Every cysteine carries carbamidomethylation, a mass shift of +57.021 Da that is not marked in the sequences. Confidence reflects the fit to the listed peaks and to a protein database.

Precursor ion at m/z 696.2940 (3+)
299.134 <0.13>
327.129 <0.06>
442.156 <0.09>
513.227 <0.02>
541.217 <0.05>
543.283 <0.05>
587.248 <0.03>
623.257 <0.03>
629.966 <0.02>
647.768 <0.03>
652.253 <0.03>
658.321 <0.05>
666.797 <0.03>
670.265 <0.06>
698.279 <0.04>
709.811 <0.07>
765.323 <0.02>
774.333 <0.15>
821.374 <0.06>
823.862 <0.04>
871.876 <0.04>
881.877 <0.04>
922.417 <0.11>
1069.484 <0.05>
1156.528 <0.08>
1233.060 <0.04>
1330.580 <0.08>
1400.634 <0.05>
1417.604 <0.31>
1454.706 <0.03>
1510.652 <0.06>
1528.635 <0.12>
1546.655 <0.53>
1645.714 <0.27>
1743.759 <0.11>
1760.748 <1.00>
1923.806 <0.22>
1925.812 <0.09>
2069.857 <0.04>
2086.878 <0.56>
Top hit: YYDVESSSSFTYDHTTGK - 99%
Molecular formula: C92H127N21O35
Precursor mass error: -9.7 ppm
Share of listed intensity explained: 81%
Bonds covered: 11 of 17
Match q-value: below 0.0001
Protein: F-actin-capping protein subunit alpha (PDIGIT_LOCUS5241, A0A9W4U9P4)
Residues: 76-93
Species: Periconia digitata
Neutral mass: 2085.860 Da
Peak labels: 543.283 is y(5) | 821.374 is y(7) | 922.417 is y(8) | 1069.484 is y(9) | 1156.528 is y(10) | 1330.580 is y(12) | 1417.604 is y(13) | 1546.655 is y(14) | 1645.714 is y(15) | 1760.748 is y(16) | 1923.806 is y(17) | 327.129 is b(2) | 442.156 is b(3) | 541.217 is b(4) | 670.265 is b(5) | 1528.635 is y(14)-18 | 765.323 is y(14)-17(2+) | 871.876 is y(16)-18(2+) | 652.253 is b(5)-18 | 299.134 is a(2) | 513.227 is a(4) | 2086.878 is precursor

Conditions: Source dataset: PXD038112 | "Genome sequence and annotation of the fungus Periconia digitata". The sample material stems from Periconia digitata. Conditions of this sample: strain: Y3 (CNCM I-4278); material: mycelium. The protein sample was treated with trypsin for digestion. The mass spectrometer used for acquisition was timsTOF Pro.